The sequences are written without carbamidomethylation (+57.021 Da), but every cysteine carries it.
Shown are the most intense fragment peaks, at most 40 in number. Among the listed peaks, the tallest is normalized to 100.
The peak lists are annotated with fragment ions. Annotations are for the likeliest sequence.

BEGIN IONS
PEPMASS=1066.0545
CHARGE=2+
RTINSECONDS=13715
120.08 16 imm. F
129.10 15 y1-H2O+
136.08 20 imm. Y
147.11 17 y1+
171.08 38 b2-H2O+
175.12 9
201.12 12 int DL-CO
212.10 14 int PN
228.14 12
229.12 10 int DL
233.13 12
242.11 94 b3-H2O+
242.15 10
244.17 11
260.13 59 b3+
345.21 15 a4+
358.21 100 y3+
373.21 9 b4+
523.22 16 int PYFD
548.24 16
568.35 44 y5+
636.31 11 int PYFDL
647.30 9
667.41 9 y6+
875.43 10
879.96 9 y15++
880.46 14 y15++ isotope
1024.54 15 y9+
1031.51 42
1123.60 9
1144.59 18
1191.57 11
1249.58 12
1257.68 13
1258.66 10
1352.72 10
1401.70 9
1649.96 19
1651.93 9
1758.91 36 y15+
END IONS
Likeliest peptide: STALPYFDLVNQDVPIPNK
P(correct): 90%
Other possibilities: none in contention
Mods: none
Formula: C98H151N23O30
Share of listed intensity explained: 70%
Backbone bonds with an ion: 7 of 18
Protein match: DBH-like monooxygenase protein 1 (MOXD1, Q6UVY6)
Location: 181-199
Protein's organism: Homo sapiens
Observed mass: 2130.094 Da
Order taken from the database: S1-A3, P5-V10, N11-D13, P15-I16, P17-N18

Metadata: The analysed material came from Homo sapiens. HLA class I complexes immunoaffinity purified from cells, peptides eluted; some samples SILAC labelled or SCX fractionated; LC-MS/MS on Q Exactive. Fragmented by HCD.